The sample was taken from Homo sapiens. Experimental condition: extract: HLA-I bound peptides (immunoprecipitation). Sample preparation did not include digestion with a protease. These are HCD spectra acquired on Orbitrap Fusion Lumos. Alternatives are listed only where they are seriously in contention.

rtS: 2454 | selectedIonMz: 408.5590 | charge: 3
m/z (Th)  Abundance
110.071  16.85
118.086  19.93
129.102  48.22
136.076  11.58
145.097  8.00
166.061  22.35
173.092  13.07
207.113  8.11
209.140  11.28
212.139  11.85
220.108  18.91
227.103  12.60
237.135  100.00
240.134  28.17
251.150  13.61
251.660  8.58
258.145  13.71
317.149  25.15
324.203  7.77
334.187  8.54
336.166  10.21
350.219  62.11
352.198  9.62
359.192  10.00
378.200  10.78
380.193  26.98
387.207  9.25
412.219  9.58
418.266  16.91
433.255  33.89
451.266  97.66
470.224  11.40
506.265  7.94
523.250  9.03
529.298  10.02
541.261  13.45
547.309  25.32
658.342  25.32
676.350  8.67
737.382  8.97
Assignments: 118.09: y1 +V | 418.27: y4 +KTA | 547.31: y5 +E | 676.35: y6 +E | 387.21: y7++ +P | 237.14: b2 +VH | 350.22: b3 +L | 451.27: b4 +T | 529.30: y5-H2O | 658.34: y6-H2O | 378.20: y7-H2O++ | 433.26: b4-H2O | 209.14: a2 | 145.10: int(TA-CO) | 173.09: int(TA) | 227.10: int(PE) | 240.13: int(EK-H2O) | 251.15: int(HL) | 258.15: int(EK) | 334.19: int(HLT-H2O) | 352.20: int(HLT) | 359.19: int(EKT) | 110.07: immonium H
First choice: VHLTPEEKTAV
Est. probability: 0.99
Calculated mass: 1222.6558 Da
Mass error: -0.5 ppm
Explained intensity: 68%
Bonds covered: 7 of 10
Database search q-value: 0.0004
Source protein: Hemoglobin subunit delta (HBD, P02042)
Position in protein: 2-12